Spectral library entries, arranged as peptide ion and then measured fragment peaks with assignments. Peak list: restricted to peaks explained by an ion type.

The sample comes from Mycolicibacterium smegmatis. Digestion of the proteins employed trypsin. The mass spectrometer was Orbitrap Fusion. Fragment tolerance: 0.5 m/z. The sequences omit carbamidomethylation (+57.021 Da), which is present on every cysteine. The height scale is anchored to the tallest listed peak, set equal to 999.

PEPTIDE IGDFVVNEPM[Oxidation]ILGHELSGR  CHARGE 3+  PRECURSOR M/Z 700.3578
175.1	215	y1
214.2	144	y2-H2O
286.1	392	b3
532.2	205	b5
561.3	190	y5
613.4	999	y11^2+
694.3	148	parent-H2O^3+
755.4	451	y7
784.5	202	y14^2+
868.5	310	y8
981.6	145	y9
Assignment confidence: 99%

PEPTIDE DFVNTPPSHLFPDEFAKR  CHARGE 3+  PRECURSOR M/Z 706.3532
120.2	59	immonium F
175.1	274	y1
235.1	729	a2
263.1	446	b2
362.2	63	b3
431.9	93	y7^2+
504.3	114	y4-NH3
521.2	76	y4
577.2	63	b5
650.3	118	y5
722.6	130	y12^2+
762.1	92	y13-H2O^2+
771.0	999	y13^2+
821.6	105	y14^2+
862.5	319	y7
878.5	106	y15^2+
928.2	110	y16^2+
1009.6	210	y8
1010.6	97	y8 13C
1122.6	86	y9
1123.6	72	y9 13C
Assignment confidence: 99%

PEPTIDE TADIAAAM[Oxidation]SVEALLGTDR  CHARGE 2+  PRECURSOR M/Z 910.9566
175.2	745	y1
288.1	999	b3
373.2	232	a4 or y3-H2O
383.2	250	b4-H2O
430.2	319	y4-H2O
448.3	368	y4
472.2	234	b5
561.2	259	y5
674.3	399	y6
874.4	271	y8
1060.5	502	y10
1207.6	365	y11
1278.7	233	y12
Assignment confidence: 99%